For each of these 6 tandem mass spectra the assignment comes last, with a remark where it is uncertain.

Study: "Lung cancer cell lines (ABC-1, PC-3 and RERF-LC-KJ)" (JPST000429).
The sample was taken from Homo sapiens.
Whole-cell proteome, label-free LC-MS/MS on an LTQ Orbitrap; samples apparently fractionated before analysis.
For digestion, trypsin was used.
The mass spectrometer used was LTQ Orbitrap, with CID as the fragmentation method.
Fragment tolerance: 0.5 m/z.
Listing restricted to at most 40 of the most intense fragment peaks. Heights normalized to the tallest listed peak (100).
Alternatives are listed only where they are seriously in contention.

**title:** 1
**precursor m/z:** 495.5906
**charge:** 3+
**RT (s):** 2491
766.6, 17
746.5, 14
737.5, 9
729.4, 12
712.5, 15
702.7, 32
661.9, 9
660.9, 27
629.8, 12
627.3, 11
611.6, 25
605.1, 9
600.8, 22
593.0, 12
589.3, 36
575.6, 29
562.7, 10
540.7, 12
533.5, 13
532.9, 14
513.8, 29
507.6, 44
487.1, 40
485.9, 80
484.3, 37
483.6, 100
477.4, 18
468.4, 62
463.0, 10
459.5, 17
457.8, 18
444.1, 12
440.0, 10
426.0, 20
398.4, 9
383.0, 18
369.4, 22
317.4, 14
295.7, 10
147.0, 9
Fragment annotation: none
Assignment: no peptide assigned

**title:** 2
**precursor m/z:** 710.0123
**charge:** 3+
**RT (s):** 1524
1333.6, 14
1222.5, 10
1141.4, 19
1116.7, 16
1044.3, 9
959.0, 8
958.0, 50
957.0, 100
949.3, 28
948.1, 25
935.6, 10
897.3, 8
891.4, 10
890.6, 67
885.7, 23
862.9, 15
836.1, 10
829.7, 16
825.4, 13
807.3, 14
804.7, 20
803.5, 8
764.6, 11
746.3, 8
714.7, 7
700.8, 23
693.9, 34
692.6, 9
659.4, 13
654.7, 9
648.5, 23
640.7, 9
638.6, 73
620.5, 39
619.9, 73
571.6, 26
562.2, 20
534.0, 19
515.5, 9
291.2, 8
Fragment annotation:
mz,ion
534.0,b(11)-H2O²⁺
571.6,y(12)²⁺ or b(12)²⁺
619.9,y(13)²⁺ or b(13)²⁺
638.6,y(20)³⁺
648.5,y(14)²⁺
803.5,y(8)
890.6,y(9) or b(9)
948.1,y(20)-H2O²⁺
957.0,y(20)²⁺
1044.3,y(11)
1141.4,y(12) or b(12)
Assignment: SQPNHTPAGPPGPSSNPVSN[+0.9840]GK
Certainty: about even, 55%
Other candidates: SQPNHTPAGPPGPSSN[+0.9840]PVSNGK (less likely, 35%); none of these (less likely, 10%)
Source protein: SOSS complex subunit B1 (NABP2, Q9BQ15)

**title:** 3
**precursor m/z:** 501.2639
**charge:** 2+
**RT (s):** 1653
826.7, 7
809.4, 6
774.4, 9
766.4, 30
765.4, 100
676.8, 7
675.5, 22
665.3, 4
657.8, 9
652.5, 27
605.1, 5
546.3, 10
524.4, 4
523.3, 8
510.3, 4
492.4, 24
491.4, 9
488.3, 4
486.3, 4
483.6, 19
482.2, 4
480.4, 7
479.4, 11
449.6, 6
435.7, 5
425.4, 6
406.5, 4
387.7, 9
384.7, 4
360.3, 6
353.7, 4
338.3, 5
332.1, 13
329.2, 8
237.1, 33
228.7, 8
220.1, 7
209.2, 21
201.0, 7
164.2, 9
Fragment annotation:
mz,ion
209.2,a(2)
237.1,b(2)
332.1,b(3)-H2O
479.4,b(4)
492.4,parent-H2O²⁺
523.3,y(5)
652.5,y(6)
765.4,y(7)
766.4,y(7) isotope
809.4,b(8)-H2O
Assignment: HVLESGGFR
Certainty: more likely than not, 65%
Other candidates: none of these (less likely, 35%)

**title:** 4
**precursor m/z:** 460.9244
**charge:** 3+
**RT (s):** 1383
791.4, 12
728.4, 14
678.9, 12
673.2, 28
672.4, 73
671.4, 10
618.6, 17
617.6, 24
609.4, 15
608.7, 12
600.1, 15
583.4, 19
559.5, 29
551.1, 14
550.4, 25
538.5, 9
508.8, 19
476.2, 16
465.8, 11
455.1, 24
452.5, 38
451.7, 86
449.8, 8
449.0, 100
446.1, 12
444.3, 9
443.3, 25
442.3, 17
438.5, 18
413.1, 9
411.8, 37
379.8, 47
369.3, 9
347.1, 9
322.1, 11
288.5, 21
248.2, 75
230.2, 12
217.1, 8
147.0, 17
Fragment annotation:
mz,ion
147.0,y(1)
230.2,y(2)-H2O
248.2,y(2)
347.1,b(4)
442.3,y(4)-H2O
443.3,y(4)-NH3
444.3,y(4)-NH3 isotope
451.7,b(10)-H2O²⁺
559.5,y(5)
617.6,b(13)²⁺
Assignment: SATSSSVSNVVITK with an M+1 precursor
Certainty: about even, 45%
Other candidates: TVIGPDGHKEVTK (less likely, 10%); none of these (about even, 45%)

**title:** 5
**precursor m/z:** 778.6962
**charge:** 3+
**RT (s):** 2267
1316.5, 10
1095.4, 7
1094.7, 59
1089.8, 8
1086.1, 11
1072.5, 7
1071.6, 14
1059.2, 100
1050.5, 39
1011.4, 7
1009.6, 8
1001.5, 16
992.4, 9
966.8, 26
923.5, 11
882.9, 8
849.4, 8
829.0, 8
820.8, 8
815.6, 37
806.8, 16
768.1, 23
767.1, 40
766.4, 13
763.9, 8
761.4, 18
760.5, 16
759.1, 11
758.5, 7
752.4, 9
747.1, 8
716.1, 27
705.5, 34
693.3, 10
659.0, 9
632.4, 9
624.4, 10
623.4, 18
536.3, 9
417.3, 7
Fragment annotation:
mz,ion
536.3,b(11)²⁺ or y(11)-H2O²⁺
623.4,b(12)²⁺ or y(12)-H2O²⁺
632.4,y(12)²⁺
659.0,b(13)²⁺ or y(13)-H2O²⁺
705.5,y(7)
716.1,b(14)²⁺
758.5,y(8)-H2O
815.6,b(16)²⁺
829.0,y(17)²⁺
923.5,b(18)²⁺
966.8,y(19)²⁺
1009.6,b(20)²⁺
1059.2,b(21)²⁺
1071.6,b(11)
1072.5,b(11) isotope
1089.8,y(11)
1094.7,b(22)²⁺
1316.5,b(13)
Assignment: SSEVQFGHAGAC[+71.0371]ANQASETAVAK
Certainty: highly likely, 90%
Source protein: ATP-citrate synthase (ACLY, P53396)

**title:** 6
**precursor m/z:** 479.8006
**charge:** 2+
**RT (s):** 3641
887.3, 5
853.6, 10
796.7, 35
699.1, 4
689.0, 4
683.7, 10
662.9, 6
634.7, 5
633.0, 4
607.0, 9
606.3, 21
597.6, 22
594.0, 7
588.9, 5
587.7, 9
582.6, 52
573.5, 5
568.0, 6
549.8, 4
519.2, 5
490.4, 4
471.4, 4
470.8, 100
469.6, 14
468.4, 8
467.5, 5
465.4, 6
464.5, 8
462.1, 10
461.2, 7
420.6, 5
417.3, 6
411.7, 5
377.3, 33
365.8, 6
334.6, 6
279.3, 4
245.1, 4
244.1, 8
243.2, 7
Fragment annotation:
mz,ion
243.2,b(2)
377.3,y(4)
469.6,b(4)
470.8,parent-H2O²⁺
490.4,y(5)
582.6,b(5)
683.7,b(6)
796.7,b(7)
853.6,b(8)
Assignment: KNILLTIGS
Certainty: almost certain, 98%
Source protein: Multifunctional protein CAD (CAD, P27708)